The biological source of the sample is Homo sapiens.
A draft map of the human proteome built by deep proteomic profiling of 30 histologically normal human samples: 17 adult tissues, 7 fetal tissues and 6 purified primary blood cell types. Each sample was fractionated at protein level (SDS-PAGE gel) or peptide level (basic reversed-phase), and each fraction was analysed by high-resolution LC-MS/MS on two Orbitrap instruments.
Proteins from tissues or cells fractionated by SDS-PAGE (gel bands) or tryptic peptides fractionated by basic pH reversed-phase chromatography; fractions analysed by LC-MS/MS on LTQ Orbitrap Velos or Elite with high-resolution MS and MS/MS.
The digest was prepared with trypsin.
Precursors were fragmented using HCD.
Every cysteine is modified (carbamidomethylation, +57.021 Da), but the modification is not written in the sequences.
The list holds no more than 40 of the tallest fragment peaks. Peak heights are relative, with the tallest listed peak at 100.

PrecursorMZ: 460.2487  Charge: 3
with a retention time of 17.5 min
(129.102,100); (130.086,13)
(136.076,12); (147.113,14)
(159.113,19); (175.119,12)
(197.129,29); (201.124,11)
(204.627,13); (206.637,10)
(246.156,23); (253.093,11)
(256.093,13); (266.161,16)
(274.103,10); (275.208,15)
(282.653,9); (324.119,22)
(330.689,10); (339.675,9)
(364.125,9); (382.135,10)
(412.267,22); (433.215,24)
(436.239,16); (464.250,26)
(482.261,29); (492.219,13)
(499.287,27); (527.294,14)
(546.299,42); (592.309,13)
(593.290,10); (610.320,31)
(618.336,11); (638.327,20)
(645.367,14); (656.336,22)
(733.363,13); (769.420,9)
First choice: (-17.03)-QIKEQIEDHKK
Conf.: 99%
Next best: none
Mods: cyclisation to pyroglutamate on the N-terminus; Elemental formula: C60H99N17O20; Calculated monoisotopic mass: 1377.7252 Da; Mass error: -0.7 ppm; Bond coverage: 7 of 10; Species: Homo sapiens; Precursor neutral mass: 1377.724 Da
Assignments: 129.10 = y1-H2O, 130.09 = y1-NH3, 147.11 = y1, 197.13 = a2, 206.64 = y3++, 275.21 = y2, 364.13 = internal-EDH-H2O, 382.14 = internal-EDH, 412.27 = y3, 464.25 = b4-H2O, 482.26 = b4, 499.29 = internal-IKEQ, 527.29 = y4, 592.31 = b5-H2O, 593.29 = b5-NH3, 610.32 = b5, 638.33 = y5-H2O, 656.34 = y5, 769.42 = y6